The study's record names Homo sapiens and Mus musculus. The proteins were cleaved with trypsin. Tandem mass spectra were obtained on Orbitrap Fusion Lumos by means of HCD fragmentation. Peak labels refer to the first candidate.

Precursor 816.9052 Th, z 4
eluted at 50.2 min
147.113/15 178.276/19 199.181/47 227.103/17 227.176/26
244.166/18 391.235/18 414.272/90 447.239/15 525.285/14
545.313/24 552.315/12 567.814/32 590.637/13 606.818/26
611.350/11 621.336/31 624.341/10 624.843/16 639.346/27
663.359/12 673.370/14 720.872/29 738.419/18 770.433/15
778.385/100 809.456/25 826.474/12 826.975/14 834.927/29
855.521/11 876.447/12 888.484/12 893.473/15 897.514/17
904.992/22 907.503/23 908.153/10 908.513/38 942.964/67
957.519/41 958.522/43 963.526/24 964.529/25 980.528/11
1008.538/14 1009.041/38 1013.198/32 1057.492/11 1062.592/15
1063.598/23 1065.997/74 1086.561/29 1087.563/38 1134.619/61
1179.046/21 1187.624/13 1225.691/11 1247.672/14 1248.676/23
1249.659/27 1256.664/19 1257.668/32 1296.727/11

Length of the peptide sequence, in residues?
29 amino acid residues.

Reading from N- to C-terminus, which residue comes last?
The residue is lysine (K).

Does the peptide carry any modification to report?
No, there is none to report.

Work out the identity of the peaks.
ion	m/z
y1	147.113
int(PE)	227.103
y2	244.166
y3	391.235
b8²⁺	447.239
b10²⁺	525.285
y10²⁺	567.814
b16³⁺	590.637
b11²⁺	606.818
b12²⁺	663.359
b13²⁺	720.872
y6	738.419
b14²⁺	778.385
y7	809.456
b15²⁺	834.927
b8-NH3	876.447
b8	893.473
b17²⁺	942.964
b19-NH3²⁺	1057.492
b19²⁺	1065.997
y10	1134.619
b21²⁺	1179.046
y11	1249.659

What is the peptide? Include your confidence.
  RSRHLGADGVYLDDLTDMDPEVAALYFPK, 99%
Another precursor seems to contribute: GPTVGGGLPGIGVQGLEGNLQMPGIK [z=3] - y4 414.272, y5 545.313, b8 639.346, y6 673.370, y9 957.519, b12 963.526, b13 1062.592, y10 1086.561, b15 1247.672, y12 1256.664